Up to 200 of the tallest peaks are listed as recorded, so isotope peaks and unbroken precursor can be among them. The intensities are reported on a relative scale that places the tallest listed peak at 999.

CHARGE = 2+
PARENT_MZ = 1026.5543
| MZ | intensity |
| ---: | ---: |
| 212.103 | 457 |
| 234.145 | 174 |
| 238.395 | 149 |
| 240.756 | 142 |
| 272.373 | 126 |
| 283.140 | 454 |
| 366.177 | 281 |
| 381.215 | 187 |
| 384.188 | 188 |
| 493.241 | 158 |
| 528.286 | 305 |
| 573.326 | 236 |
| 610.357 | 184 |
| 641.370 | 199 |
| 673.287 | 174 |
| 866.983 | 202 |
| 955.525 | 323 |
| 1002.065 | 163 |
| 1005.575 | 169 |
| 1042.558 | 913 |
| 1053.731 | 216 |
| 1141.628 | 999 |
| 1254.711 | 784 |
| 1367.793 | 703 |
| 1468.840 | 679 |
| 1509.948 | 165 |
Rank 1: ETAPNATLLVSSLNLFFSK [99%]
PTMs: none
Elemental formula: C94H150N22O29
Calculated mass: 2051.0939 Da
Precursor error: +0.1 ppm
Share of listed intensity explained: 77%
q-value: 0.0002
From protein: Midasin (MDN1, Q12019)
Protein positions: 3423-3441
Species: Saccharomyces cerevisiae
Stretches of unproven order: E1-A6, S12-N14, S18-K19
Fragment matches: PN internal = 212.103 | y2 = 234.145 | APN internal = 283.140 | y3 = 381.215 | TAPN internal = 384.188 | y4 = 528.286 | PNATLL internal = 610.357 | y5 = 641.370 | y16-H2O++ = 866.983 | y8 = 955.525 | y9 = 1042.558 | y10 = 1141.628 | y11 = 1254.711 | y12 = 1367.793 | y13 = 1468.840

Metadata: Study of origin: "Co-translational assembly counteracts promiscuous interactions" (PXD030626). The sample under study is from Saccharomyces cerevisiae. Sample details: material: affinity pull-down eluate. Digestion enzyme: trypsin. Instrument = Orbitrap Fusion Lumos. The software merged each recognised isotope cluster into one peak at charge 1.